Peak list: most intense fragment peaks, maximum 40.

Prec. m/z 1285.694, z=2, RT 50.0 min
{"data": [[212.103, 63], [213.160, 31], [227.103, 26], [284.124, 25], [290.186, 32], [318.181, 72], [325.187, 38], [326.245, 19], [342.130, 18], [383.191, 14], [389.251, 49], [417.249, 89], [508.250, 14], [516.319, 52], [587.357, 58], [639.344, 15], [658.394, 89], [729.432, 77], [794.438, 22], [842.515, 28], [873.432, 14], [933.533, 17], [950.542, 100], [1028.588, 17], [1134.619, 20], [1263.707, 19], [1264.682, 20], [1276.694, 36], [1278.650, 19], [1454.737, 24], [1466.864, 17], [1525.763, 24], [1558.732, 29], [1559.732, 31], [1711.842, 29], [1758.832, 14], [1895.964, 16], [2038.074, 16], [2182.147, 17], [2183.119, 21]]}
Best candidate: (cam)-IFVVAAALWAGYSVDRLYELTR (75%)
Observed mass: 2569.373 Da
Identified fragments:
  290.186 a2
  318.181 b2
  389.251 y3
  417.249 b3
  516.319 b4
  587.357 b5
  658.394 b6
  729.432 b7
  794.438 y6
  842.515 b8
  950.542 y7
  1028.588 b9
  1276.694 precursor-H2O++
  1454.737 y12-NH3
  1525.763 y13-NH3
  1711.842 y14-NH3
  1895.964 y16-NH3
  2182.147 b19

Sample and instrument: The sample under study is from Homo sapiens. Proteins were subjected to digestion with trypsin. Measured on Q Exactive (HCD).